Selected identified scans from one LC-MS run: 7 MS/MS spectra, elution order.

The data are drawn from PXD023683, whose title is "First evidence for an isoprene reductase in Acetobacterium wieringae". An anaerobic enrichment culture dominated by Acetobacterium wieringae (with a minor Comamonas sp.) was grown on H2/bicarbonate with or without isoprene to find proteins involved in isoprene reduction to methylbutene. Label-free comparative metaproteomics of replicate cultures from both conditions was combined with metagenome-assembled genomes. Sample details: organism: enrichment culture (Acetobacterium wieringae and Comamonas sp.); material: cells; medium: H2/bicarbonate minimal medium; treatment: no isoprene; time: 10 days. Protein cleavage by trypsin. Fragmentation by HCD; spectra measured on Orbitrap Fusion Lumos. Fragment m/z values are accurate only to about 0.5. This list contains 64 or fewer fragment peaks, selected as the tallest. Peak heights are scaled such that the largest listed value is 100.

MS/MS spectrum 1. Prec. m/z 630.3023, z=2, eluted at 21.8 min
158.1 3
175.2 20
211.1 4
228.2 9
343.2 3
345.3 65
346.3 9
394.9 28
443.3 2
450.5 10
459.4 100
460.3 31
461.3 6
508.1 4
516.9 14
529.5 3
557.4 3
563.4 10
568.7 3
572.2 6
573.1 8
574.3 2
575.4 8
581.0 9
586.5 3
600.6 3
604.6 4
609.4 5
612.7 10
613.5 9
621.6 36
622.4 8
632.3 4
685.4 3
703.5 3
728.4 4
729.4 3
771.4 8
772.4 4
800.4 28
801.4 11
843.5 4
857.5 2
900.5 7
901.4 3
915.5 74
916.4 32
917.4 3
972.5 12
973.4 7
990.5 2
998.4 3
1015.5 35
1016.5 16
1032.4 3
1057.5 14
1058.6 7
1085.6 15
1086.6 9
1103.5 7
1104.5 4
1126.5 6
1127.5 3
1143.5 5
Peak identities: {"y1-NH3": 158.1, "y1": 175.2, "b2-NH3": 211.1, "b2": 228.2, "b3": 343.2, "y3": 345.3, "y7^2": 394.9, "y4-NH3": 443.3, "y8^2": 459.4, "y4": 460.3, "y4 M+1": 461.3, "y9^2": 516.9, "y5-H2O": 557.4, "y5": 575.4, "y10^2": 581.0, "prec-H2O^2": 621.6, "b6": 685.4, "y7-NH3": 771.4, "b7": 800.4, "b7 M+1": 801.4, "y8-NH3": 900.5, "y8-NH3 M+1": 901.4, "b8": 915.5, "b8 M+1": 916.4, "b9": 972.5, "b9 M+1": 973.4, "y9-NH3": 1015.5, "y9-NH3 M+1": 1016.5, "a10": 1057.5, "b10": 1085.6, "b10 M+1": 1086.6, "y10-NH3": 1143.5}
Peptide candidates: {"VQDEGRDDGLR": "very high"}

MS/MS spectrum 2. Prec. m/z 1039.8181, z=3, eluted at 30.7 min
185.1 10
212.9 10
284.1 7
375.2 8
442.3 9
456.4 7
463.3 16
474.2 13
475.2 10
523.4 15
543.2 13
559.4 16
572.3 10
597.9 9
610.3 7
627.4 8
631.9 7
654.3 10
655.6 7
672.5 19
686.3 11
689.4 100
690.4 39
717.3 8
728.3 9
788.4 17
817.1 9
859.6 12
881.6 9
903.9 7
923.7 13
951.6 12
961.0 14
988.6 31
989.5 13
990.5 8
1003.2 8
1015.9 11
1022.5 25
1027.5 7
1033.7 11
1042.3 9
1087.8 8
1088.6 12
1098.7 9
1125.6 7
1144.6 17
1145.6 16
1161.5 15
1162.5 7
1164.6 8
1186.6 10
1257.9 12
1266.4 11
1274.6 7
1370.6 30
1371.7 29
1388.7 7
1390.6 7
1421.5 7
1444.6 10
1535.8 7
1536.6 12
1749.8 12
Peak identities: {"a2": 185.1, "b2": 212.9, "b4-H2O": 456.4, "y4": 463.3, "b4": 474.2, "a5": 559.4, "b6-NH3": 627.4, "y6": 689.4, "y6 M+1": 690.4, "y7": 788.4, "b14^2": 817.1, "y8": 859.6, "y16^2": 881.6, "y9": 988.6, "y9 M+1": 989.5, "b18^2": 1015.9, "y10": 1087.8, "y11": 1144.6, "y23^2": 1266.4, "y13": 1370.6, "y13 M+1": 1371.7}
Peptide candidates: {"LVM[Oxidation]NLGYSHPVEM[Oxidation]EDPEGVEAVPETNTK": "high"}

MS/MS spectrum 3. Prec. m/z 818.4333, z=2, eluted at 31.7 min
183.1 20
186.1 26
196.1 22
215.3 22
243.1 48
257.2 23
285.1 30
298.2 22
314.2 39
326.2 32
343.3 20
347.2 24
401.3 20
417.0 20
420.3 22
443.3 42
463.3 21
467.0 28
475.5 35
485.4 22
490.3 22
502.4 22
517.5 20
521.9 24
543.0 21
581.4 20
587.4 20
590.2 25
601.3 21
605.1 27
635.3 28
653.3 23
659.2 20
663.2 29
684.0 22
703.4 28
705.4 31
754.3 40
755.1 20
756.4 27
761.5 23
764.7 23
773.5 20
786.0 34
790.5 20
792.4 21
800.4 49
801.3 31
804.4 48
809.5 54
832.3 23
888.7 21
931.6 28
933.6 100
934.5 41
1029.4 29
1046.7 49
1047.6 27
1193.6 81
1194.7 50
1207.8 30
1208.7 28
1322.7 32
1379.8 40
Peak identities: {"b3": 257.2, "b4": 314.2, "y3": 347.2, "b8^2": 417.0, "b5": 443.3, "y4": 475.5, "b11^2": 581.4, "y5-NH3": 587.4, "b7": 703.4, "y6": 705.4, "y13^2": 754.3, "y7": 804.4, "prec-H2O^2": 809.5, "b8": 832.3, "b9": 931.6, "y8": 933.6, "y8 M+1": 934.5, "y9": 1046.7, "y9 M+1": 1047.6, "y10": 1193.6, "y10 M+1": 1194.7, "y11": 1322.7, "y12": 1379.8}
Peptide candidates: {"AGKGEFIEVTEQSLK": "very high"}

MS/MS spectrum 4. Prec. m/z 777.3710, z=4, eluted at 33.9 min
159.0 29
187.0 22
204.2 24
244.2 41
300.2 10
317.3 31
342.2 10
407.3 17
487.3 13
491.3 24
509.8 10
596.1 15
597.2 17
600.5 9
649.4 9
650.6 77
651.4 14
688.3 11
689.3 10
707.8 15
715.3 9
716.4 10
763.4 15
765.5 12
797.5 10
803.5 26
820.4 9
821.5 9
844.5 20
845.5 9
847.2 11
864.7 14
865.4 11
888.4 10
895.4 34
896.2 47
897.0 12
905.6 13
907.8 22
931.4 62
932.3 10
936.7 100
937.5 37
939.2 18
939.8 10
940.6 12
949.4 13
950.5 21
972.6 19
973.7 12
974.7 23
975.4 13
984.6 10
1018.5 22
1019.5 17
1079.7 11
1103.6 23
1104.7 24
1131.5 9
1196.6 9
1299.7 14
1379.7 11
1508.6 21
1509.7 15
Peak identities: {"b2": 187.0, "y2": 204.2, "y5^2": 244.2, "b3": 300.2, "y3": 317.3, "y5": 487.3, "y6": 600.5, "y12^2": 650.6, "y7": 715.3, "y14^2": 765.5, "y8": 844.5, "y8 M+1": 845.5, "y15^2 or b15^2": 847.2, "y23^3": 864.7, "y16^2 or b16-H2O^2": 895.4, "y25^3": 936.7, "y17^2": 939.2, "y9": 972.6, "y9 M+1": 973.7, "y10": 1103.6, "b21^2": 1196.6, "y12": 1299.7}
Peptide candidates: {"DAISESDRNNQSPYDDPVMKEDIAVLGK": "very high"}

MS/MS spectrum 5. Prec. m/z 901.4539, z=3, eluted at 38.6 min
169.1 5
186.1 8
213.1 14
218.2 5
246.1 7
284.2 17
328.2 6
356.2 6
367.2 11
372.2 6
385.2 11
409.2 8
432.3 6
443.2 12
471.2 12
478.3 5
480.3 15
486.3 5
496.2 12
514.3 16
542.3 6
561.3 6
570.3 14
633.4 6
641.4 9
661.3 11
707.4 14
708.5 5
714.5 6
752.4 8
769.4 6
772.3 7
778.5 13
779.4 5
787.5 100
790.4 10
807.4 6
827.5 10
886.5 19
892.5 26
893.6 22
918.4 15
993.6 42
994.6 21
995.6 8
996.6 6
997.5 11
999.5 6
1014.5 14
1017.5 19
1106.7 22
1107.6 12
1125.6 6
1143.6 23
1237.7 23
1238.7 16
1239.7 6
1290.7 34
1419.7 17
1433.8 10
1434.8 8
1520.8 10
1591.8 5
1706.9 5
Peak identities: {"b2-NH3": 169.1, "b2": 186.1, "y2": 246.1, "b4": 372.2, "y3": 409.2, "b5": 443.2, "y4": 480.3, "y6": 707.4, "b8": 752.4, "y7": 778.5, "y7 M+1": 779.4, "y8": 892.5, "y9": 993.6, "y9 M+1": 994.6, "y10": 1106.7, "y10 M+1": 1107.6, "y11": 1237.7, "y11 M+1": 1238.7, "y13": 1433.8, "y13 M+1": 1434.8}
Peptide candidates: {"ANADAPIVSTVDDPVMITNANLAYAR": "very high"}

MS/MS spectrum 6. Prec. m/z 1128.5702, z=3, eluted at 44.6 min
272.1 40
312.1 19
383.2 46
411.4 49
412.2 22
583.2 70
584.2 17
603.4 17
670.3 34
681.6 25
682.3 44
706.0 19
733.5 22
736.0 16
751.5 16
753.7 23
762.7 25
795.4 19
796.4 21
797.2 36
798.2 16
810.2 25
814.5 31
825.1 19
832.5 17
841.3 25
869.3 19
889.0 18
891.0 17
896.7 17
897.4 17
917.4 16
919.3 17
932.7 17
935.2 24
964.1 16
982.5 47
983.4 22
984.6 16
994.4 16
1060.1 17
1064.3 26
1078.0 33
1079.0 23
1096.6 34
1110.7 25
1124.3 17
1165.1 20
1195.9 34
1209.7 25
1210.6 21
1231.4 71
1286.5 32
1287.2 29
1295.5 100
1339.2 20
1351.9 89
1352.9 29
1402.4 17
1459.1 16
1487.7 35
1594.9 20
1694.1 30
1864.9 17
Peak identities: {"b3": 312.1, "a4": 383.2, "b4": 411.4, "b6": 583.2, "b6 M+1": 584.2, "y6": 670.3, "b7": 682.3, "y14^2": 733.5, "b8": 795.4, "y8-H2O or b15^2": 796.4, "y8": 814.5, "y17^2": 897.4, "y18^2": 932.7, "y10": 982.5, "y10 M+1": 983.4, "b10": 994.4, "y11": 1096.6, "y22^2": 1195.9, "y12": 1209.7, "y23^2": 1231.4, "y24^2": 1295.5, "y25^2": 1351.9, "y27^2": 1459.1, "y28^2": 1487.7, "y15": 1594.9}
Peptide candidates: {"[Gln->pyro-Glu]-QEAVGDVIQASFYEAVVEQKLNPAGSPSIEPK": "very high"}

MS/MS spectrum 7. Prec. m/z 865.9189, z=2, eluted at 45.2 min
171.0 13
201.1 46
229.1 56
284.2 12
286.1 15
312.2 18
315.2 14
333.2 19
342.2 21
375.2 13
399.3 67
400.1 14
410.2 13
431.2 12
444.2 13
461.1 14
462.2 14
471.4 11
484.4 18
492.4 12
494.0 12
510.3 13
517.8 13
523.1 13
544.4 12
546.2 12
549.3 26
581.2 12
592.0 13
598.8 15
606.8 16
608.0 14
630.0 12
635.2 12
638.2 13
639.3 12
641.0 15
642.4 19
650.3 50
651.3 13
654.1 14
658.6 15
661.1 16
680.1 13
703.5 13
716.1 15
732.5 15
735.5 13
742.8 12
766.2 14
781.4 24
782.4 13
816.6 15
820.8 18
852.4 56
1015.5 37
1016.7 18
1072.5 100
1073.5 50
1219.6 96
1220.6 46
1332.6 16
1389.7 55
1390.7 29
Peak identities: {"a2": 201.1, "b2": 229.1, "y3-H2O": 315.2, "y3": 333.2, "b3": 342.2, "b4": 399.3, "b4 M+1": 400.1, "y4-H2O": 444.2, "y4": 462.2, "a5": 484.4, "y5": 549.3, "y6": 650.3, "y6 M+1": 651.3, "y7": 781.4, "y7 M+1": 782.4, "y8": 852.4, "y9": 1015.5, "y10": 1072.5, "y10 M+1": 1073.5, "y11": 1219.6, "y11 M+1": 1220.6, "y12": 1332.6, "y13": 1389.7, "y13 M+1": 1390.7}
Peptide candidates: {"DLLGLFGYAMTSEEGK": "very high"}